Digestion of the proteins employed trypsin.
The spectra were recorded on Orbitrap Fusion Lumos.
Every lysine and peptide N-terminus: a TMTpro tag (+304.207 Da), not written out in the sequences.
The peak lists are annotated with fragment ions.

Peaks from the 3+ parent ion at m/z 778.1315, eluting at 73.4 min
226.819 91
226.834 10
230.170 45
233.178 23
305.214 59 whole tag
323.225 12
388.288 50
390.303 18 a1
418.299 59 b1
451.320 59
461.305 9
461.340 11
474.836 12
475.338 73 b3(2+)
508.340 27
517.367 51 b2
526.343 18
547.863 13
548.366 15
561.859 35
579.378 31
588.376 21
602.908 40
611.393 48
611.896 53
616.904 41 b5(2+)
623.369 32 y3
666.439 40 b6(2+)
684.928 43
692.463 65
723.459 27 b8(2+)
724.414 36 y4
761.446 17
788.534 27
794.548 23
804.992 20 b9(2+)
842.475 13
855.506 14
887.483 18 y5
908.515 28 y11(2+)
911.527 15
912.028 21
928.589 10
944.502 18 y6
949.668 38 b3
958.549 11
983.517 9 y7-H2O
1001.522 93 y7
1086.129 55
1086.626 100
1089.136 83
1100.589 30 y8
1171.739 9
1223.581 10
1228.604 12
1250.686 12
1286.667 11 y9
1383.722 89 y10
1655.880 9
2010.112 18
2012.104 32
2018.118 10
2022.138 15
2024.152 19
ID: LVKPWVGGYTGKD
Posterior probability: 0.99
Modifications: only the fixed ones
Precursor mass error: -2.0 ppm
Intensity explained: 38%
Cleavages seen: 10 of 12
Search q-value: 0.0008
Neutral mass: 2331.373 Da
Order not shown by the fragments: G11-D13